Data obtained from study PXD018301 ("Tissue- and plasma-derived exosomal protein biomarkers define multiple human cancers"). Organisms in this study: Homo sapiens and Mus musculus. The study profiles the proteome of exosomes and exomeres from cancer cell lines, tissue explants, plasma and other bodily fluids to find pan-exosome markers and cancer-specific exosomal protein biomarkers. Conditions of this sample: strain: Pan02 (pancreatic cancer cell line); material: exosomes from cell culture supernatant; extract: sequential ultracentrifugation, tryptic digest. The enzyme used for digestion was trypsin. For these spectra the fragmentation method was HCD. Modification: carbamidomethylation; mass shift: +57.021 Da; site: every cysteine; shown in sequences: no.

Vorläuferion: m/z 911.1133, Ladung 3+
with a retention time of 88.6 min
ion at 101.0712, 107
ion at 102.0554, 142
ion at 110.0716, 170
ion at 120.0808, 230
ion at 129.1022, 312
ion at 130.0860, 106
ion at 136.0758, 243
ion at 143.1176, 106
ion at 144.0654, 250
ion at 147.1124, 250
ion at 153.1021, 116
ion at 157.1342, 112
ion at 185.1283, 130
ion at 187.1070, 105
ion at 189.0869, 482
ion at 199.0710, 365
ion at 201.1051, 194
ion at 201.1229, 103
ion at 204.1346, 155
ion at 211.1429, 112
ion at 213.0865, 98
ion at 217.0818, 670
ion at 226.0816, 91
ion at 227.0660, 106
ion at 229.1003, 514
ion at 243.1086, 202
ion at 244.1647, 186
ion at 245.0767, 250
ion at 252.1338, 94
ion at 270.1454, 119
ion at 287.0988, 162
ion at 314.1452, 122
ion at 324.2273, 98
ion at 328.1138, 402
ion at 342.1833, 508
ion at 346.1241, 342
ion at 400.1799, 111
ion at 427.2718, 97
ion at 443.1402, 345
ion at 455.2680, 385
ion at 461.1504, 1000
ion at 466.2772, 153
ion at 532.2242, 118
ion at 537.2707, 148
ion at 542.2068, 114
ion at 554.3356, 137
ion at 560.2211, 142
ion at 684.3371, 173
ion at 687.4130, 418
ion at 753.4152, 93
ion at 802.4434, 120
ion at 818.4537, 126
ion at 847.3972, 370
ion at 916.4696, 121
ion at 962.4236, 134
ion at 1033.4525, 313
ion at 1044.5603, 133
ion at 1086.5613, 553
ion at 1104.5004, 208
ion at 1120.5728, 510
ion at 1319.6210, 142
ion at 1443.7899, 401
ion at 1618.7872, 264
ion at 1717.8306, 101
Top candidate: DTEDVPMILVGNKCDLEDERVVGK
Probability correct: 99%
Modifications: only the fixed ones | Calculated mass: 2730.3204 Da | Precursor error: -0.9 ppm | Measured neutral mass: 2730.318 Da | Stretches of unproven order: D1-T2, P6-L9, G11-K13, C14-D15, L16-E17, E19-V22
Ions assigned: 102.0554 is immonium E, 129.1022 is y_1-H2O, 130.0860 is y_1-NH3, 147.1124 is y_1, 187.1070 is y_2-NH3, 189.0869 is a_2, 199.0710 is b_2-H2O, 201.1051 is int. PM-CO, 204.1346 is y_2, 217.0818 is b_2, 227.0660 is int. ED-H2O, 229.1003 is int. PM, 245.0767 is int. ED, 328.1138 is b_3-H2O, 342.1833 is int. PMI, 346.1241 is b_3, 443.1402 is b_4-H2O, 455.2680 is int. PMIL, 461.1504 is b_4, 532.2242 is a_5, 542.2068 is b_5-H2O, 554.3356 is int. PMILV, 560.2211 is b_5, 687.4130 is y_6, 802.4434 is y_7, 1044.5603 is y_9, 1086.5613 is y_19++, 1319.6210 is y_11, 1618.7872 is y_14, 1717.8306 is y_15